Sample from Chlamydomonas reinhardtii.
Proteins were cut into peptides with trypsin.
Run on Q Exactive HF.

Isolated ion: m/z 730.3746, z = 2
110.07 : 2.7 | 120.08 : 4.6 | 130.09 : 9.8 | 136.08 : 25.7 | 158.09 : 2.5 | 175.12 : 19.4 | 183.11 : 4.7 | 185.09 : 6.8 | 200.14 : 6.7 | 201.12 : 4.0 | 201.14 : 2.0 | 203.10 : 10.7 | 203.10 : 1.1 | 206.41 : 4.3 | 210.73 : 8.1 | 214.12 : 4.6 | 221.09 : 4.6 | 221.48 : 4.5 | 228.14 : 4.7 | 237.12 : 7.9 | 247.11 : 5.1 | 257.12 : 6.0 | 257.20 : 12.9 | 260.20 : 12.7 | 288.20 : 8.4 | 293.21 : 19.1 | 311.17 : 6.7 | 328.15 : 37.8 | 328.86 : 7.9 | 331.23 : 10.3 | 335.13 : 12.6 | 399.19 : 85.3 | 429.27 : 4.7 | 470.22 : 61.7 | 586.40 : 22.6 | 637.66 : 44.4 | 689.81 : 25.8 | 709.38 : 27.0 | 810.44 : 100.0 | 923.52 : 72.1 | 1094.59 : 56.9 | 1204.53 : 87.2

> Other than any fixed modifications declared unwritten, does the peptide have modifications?
No, none to report.

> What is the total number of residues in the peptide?
13 residues long.

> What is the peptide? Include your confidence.
TTYGNLTNAYTIK
Reliability: high, 99%
Other candidates: n/a

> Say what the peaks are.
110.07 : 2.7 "?" | 120.08 : 4.6 "?" | 130.09 : 9.8 "y1-NH3" | 136.08 : 25.7 "Y immonium" | 158.09 : 2.5 "?" | 175.12 : 19.4 "?" | 183.11 : 4.7 "?" | 185.09 : 6.8 "b2-H2O" | 200.14 : 6.7 "?" | 201.12 : 4.0 "?" | 201.14 : 2.0 "?" | 203.10 : 10.7 "b2" | 203.10 : 1.1 "?" | 206.41 : 4.3 "?" | 210.73 : 8.1 "?" | 214.12 : 4.6 "?" | 221.09 : 4.6 "?" | 221.48 : 4.5 "?" | 228.14 : 4.7 "?" | 237.12 : 7.9 "?" | 247.11 : 5.1 "?" | 257.12 : 6.0 "?" | 257.20 : 12.9 "?" | 260.20 : 12.7 "y2" | 288.20 : 8.4 "?" | 293.21 : 19.1 "?" | 311.17 : 6.7 "?" | 328.15 : 37.8 "?" | 328.86 : 7.9 "?" | 331.23 : 10.3 "?" | 335.13 : 12.6 "?" | 399.19 : 85.3 "?" | 429.27 : 4.7 "?" | 470.22 : 61.7 "?" | 586.40 : 22.6 "?" | 637.66 : 44.4 "?" | 689.81 : 25.8 "?" | 709.38 : 27.0 "y6" | 810.44 : 100.0 "y7" | 923.52 : 72.1 "y8" | 1094.59 : 56.9 "y10" | 1204.53 : 87.2 "?"

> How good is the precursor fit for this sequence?
The expected m/z is 730.3750, making the error -0.6 ppm.

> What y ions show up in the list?
y2, y6, y7, y8 and y10.

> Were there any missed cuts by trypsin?
Count: 0.

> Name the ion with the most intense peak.
Peak m/z 810.44 -> y7: the last 7 residues (TNAYTIK), charge 1+.